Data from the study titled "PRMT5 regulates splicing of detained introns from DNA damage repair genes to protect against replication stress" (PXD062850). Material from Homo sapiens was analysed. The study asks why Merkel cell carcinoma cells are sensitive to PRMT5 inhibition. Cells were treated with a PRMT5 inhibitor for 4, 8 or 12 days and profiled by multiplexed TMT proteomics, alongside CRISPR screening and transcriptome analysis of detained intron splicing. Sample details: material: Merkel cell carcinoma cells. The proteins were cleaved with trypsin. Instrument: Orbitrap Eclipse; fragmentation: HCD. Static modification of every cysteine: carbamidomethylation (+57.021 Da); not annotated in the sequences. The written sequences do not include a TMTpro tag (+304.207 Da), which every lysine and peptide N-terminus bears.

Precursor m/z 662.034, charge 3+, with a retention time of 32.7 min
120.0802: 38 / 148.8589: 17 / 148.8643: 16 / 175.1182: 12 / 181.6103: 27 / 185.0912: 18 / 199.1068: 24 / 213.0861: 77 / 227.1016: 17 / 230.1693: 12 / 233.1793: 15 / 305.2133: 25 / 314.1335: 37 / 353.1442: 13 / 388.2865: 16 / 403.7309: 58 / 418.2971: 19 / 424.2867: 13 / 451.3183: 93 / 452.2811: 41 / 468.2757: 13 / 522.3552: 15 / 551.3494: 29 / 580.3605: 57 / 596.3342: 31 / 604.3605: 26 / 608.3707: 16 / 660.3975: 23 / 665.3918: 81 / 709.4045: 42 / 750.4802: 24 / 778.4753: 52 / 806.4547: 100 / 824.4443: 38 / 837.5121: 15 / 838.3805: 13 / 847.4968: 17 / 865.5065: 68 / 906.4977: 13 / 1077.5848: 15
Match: FVGGLSPDTPEEK
Match probability: 99%
Modified residues: only the fixed ones
Bond coverage: 11 of 12
Source protein: Heterogeneous nuclear ribonucleoprotein D0 (HNRNPD, Q14103)
Residues: 185-197
Species: Homo sapiens
Peptide ends: one end was not made by the enzyme
Order not fixed by the main ion series: P7-D8
Assigned peaks: 806.4547 is y(4), 451.3183 is y(1), 665.3918 is b(4), 213.0861 is int(PD), 865.5065 is b(6), 403.7309 is y(4)²⁺, 580.3605 is y(2), 778.4753 is b(5), 709.4045 is y(3), 452.2811 is b(1), 120.0802 is imm F, 314.1335 is int(PDT), 551.3494 is b(2), 305.2133 is intact tag, 750.4802 is a(5), 199.1068 is int(TP), 185.0912 is int(SP), 227.1016 is int(PE), 847.4968 is b(6)-H2O, 608.3707 is b(3), 1077.5848 is b(8), 837.5121 is a(6), 424.2867 is a(1)